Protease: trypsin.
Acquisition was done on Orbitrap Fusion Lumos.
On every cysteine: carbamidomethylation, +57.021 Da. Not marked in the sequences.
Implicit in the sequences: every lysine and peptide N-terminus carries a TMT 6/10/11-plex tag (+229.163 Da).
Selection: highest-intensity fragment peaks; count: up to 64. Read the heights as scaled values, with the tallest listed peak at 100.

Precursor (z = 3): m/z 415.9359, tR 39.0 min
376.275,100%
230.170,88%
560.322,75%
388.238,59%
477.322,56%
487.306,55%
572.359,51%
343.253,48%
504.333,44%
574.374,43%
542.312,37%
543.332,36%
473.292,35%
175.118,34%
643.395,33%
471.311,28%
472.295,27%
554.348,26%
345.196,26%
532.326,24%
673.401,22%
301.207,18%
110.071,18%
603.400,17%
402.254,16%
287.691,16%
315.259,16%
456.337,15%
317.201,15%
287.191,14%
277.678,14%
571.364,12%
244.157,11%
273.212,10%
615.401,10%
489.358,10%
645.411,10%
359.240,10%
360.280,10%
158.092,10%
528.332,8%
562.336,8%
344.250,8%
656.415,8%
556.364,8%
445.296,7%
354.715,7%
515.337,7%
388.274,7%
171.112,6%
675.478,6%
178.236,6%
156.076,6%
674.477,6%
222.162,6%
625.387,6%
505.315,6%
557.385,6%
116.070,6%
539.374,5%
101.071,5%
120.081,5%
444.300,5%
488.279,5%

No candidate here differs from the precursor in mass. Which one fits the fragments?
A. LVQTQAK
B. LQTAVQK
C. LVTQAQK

Best fit: B

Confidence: 98%
Peak annotations: y1 +K at 376.275, y2 +Q at 504.333, y3 +V at 603.400, b1 +L at 343.253, b2 +Q at 471.311, b3 +T at 572.359, b4 +A at 643.395, y2-NH3 at 487.306, y2-NH3++ at 244.157, b3-H2O at 554.348, b4-H2O at 625.387, a1 at 315.259, a4 at 615.401, Imm-Q at 101.071, whole tag at 230.170